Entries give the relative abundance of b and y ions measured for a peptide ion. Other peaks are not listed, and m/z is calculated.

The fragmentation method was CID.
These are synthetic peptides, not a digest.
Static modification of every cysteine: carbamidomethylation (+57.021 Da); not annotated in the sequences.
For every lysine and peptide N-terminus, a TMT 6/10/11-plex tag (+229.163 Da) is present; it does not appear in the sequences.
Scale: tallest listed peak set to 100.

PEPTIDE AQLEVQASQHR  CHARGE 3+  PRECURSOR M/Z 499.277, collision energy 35
175.119 (15) = y1
220.622 (1) = y3++
264.138 (5) = y4++
299.656 (12) = y5++
301.207 (2) = b1
312.178 (11) = y2
363.686 (11) = y6++
413.220 (34) = y7++
429.266 (21) = b2
440.236 (19) = y3
477.741 (47) = y8++
527.268 (41) = y4
534.283 (1) = y9++
542.350 (25) = b3
598.306 (65) = y5
661.357 (21) = b10++
671.393 (100) = b4
726.364 (38) = y6
770.461 (28) = b5
825.433 (11) = y7
898.520 (6) = b6
969.557 (2) = b7
1056.589 (1) = b8

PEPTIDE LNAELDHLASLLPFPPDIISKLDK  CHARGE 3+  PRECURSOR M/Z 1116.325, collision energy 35
343.254 (3) = b1
376.276 (24) = y1
457.297 (10) = b2
491.303 (5) = y2
511.777 (33) = b7++
524.842 (5) = y5++
528.334 (5) = b3
568.319 (30) = b8++
604.387 (52) = y3
637.926 (13) = y7++
647.354 (33) = b10++
657.377 (8) = b4
695.440 (100) = y8++
703.896 (14) = b11++
743.966 (6) = y9++
760.438 (40) = b12++
770.461 (8) = b5
792.492 (65) = y10++
808.964 (11) = b13++
866.026 (8) = y11++
882.498 (10) = b14++
885.488 (63) = b6
914.553 (67) = y12++
931.025 (8) = b15++
961.645 (8) = y4
971.095 (41) = y13++
979.551 (11) = b16++
1022.547 (13) = b7
1027.637 (14) = y14++
1037.065 (19) = b17++
1048.677 (11) = y5
1071.153 (33) = y15++
1093.607 (32) = b18++
1106.672 (6) = y16++
1135.631 (11) = b8
1150.149 (8) = b19++
1161.761 (3) = y6
1163.214 (16) = y17++
1193.665 (3) = b20++
1206.668 (14) = b9
1231.743 (35) = y18++
1274.845 (13) = y7
1289.256 (8) = y19++
1293.700 (6) = b10
1345.798 (8) = y20++
1372.294 (6) = b21++
1389.872 (10) = y8
1406.784 (14) = b11
1410.320 (5) = y21++
1428.836 (5) = b22++
1486.925 (70) = y9
1502.860 (6) = y23++
1519.868 (54) = b12
1583.977 (59) = y10
1731.046 (5) = y11
1763.989 (21) = b14
1828.098 (90) = y12
1941.182 (5) = y13

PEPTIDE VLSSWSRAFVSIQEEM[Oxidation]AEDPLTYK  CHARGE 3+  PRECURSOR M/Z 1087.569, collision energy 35
329.239 (2) = b1
376.276 (16) = y1
377.239 (4) = y4++
425.765 (1) = y5++
442.323 (4) = b2
483.279 (1) = y6++
523.303 (4) = b7++
529.355 (4) = b3
539.339 (11) = y2
547.800 (2) = y7++
558.822 (2) = b8++
583.319 (2) = y8++
616.387 (9) = b4
632.356 (5) = b9++
640.387 (11) = y3
656.836 (1) = y9++
681.890 (9) = b10++
721.358 (2) = y10++
725.406 (7) = b11++
753.471 (5) = y4
781.948 (5) = b12++
785.879 (5) = y11++
802.466 (5) = b5
845.978 (21) = b13++
849.908 (14) = y12++
850.524 (100) = y5
889.498 (6) = b6
906.450 (6) = y13++
910.499 (27) = b14++
949.966 (11) = y14++
965.551 (20) = y6
975.020 (20) = b15++
999.501 (5) = y15++
1045.599 (14) = b7
1048.538 (19) = b16++
1073.035 (6) = y16++
1094.593 (6) = y7
1108.553 (2) = y17++
1116.636 (17) = b8
1148.578 (16) = b18++
1165.630 (14) = y8
1186.604 (6) = y18++
1206.091 (80) = b19++
1230.120 (5) = y19++
1254.618 (5) = b20++
1263.705 (5) = b9
1311.160 (9) = b21++
1312.666 (7) = y9
1323.160 (2) = y20++
1361.683 (6) = b22++
1362.773 (19) = b10
1366.676 (2) = y21++
1410.192 (2) = y22++
1441.708 (4) = y10
1443.215 (6) = b23++
1449.805 (6) = b11
1466.734 (6) = y23++
1562.889 (6) = b12
1570.751 (1) = y11
1690.948 (4) = b13
1698.809 (1) = y12
1819.990 (1) = b14

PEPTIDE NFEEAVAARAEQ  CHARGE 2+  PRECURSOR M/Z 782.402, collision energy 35
344.213 (10) = b1
491.282 (8) = b2
503.257 (2) = y4
574.294 (5) = y5
609.327 (27) = b9++
610.799 (2) = y11++
620.324 (21) = b3
645.331 (24) = y6
709.367 (100) = b11++
744.400 (9) = y7
749.367 (27) = b4
815.437 (24) = y8
820.404 (23) = b5
919.472 (25) = b6
944.480 (20) = y9
990.509 (15) = b7
1061.547 (8) = b8
1073.522 (14) = y10
1220.591 (13) = y11
1417.727 (1) = b11